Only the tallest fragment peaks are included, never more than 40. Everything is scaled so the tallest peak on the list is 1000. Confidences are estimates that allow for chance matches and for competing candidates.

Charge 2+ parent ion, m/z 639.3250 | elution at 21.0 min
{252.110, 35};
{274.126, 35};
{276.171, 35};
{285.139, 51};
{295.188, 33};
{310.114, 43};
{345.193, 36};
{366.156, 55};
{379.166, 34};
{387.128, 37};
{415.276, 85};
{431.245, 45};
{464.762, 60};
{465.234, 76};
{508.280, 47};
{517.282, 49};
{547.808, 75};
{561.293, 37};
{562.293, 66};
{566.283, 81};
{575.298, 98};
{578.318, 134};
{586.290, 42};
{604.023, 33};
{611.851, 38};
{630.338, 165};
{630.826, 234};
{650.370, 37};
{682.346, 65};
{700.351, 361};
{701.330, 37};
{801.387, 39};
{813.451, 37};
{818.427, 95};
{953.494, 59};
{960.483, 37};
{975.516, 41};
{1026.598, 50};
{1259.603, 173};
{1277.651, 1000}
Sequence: not identified
Measured neutral mass: 1276.635 Da

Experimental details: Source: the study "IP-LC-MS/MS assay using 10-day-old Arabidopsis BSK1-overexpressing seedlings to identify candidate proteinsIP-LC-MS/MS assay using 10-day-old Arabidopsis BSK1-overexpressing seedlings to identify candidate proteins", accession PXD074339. The sample under study is from Arabidopsis thaliana. Experimental condition: material: seedlings; time: 10 days; extract: anti-GFP immunoprecipitation. Enzyme used for proteolysis: trypsin. MS instrument: timsTOF Pro | fragmentation: CID.